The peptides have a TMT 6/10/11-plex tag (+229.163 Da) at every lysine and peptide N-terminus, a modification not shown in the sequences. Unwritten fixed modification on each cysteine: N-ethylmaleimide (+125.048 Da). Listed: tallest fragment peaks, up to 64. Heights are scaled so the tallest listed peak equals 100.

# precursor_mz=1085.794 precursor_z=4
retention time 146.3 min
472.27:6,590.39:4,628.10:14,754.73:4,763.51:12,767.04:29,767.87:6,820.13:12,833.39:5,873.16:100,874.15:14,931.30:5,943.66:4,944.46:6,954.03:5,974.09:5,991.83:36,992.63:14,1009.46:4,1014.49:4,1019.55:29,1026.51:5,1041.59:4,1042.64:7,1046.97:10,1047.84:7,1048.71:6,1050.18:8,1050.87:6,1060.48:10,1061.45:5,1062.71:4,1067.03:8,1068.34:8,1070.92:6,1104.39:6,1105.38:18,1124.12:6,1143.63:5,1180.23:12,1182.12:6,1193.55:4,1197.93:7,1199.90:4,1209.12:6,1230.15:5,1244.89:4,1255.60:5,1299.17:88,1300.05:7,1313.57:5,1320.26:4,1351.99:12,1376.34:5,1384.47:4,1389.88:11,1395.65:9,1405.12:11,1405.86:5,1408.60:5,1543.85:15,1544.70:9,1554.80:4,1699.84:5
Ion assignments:
590.39  y5
833.39  y7 +GW
1060.48  y9 +VQ
767.04  y11²⁺ +KD
873.16  y13²⁺ +PD
974.09  y15²⁺ +SD
1067.03  y16²⁺ +W
1180.23  y18²⁺ +LL
1351.99  y20²⁺ +CD
1543.85  y24²⁺
943.66  b6
1042.64  b7 +V
628.10  b9²⁺ +PD
763.51  b12²⁺ +TGL
820.13  b13²⁺ +L
991.83  b15²⁺ +CD
1405.12  b22²⁺
944.46  y8-NH3
1395.65  b11-NH3 or b22-H2O²⁺
1061.45  y9 isotope
Sequence: IMRPTDVPDTGLLCDLLWSDPDKDVQGWGENDR (prob. 90%)
Calculated monoisotopic mass: 4339.1295 Da | Share of listed intensity explained: 45% | Bonds covered: 13 of 32 | Source protein: Serine/threonine-protein phosphatase PP1-beta catalytic subunit (Ppp1cb, P62141) | Location: 188-220 | Residues the ladder does not order: I1-D6, P8-D9, T10-L12, C14-D15, S19-D20, P21-D22, K23-D24, V25-Q26, G27-W28, G29-R33

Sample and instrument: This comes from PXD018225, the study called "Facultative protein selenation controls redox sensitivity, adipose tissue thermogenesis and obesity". Sampled organism(s): Mus musculus. The study developed a mass spectrometric method to detect selenium incorporated into proteins in place of sulfur, focusing on thermogenic adipose tissue in mice. It examined facultative selenocysteine incorporation at cysteine sites such as UCP1 C253 and the effect of dietary selenium supplementation. The peptides come from proteins digested with trypsin. Spectra were acquired by CID fragmentation; the instrument was LTQ Orbitrap Velos. The fragment scans are low resolution (about ±0.5 m/z).